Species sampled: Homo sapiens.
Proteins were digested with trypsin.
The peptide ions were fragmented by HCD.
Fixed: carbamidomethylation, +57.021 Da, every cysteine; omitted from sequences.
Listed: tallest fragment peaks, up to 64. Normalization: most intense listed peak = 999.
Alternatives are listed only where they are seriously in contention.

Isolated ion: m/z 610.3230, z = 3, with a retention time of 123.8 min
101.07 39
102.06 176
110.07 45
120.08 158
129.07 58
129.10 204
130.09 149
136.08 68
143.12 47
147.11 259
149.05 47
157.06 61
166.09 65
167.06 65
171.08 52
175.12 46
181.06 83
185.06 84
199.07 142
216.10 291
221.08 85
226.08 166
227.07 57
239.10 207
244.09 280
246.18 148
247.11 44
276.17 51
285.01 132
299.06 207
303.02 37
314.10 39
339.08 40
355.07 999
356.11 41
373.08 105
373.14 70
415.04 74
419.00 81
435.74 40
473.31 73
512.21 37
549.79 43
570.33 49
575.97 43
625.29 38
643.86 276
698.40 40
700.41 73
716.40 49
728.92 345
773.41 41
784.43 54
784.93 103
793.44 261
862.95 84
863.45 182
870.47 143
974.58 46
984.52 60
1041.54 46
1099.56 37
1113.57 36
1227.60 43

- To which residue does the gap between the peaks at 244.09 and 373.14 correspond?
  Observed difference: 129.05. Matching residue: glutamate (E). Residue mass: 129.04.

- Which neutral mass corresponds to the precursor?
  By the relation M = (m/z − 1.00728) × 3, M is 1827.947 Da.

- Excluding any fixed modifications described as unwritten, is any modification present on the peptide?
  Modifications to report: none.

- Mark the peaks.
  147.11 y1 +K, 246.18 y2 +V, 473.31 y4 +NL, 716.40 y6 +QD, 773.41 y7 +G, 870.47 y8 +P, 435.74 y8(2+), 570.33 y10(2+) +RL, 643.86 y11(2+) +F, 700.41 y12(2+) +I, 728.92 y13(2+) +G, 793.44 y14(2+) +E, 244.09 b2 +NE, 373.14 b3 +E, 1113.57 b10, 129.10 y1-H2O, 130.09 y1-NH3, 784.43 y14-H2O(2+), 784.93 y14-NH3(2+), 226.08 b2-H2O, 227.07 b2-NH3, 356.11 b3-NH3, 216.10 a2, 512.21 internal PGQDN, 625.29 internal PGQDNL, 101.07 imm. Q, 102.06 imm. E, 120.08 imm. F

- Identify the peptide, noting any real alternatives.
  NEEGIFRLPGQDNLVK (prob. 0.99)

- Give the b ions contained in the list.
  b2, b3 and b10.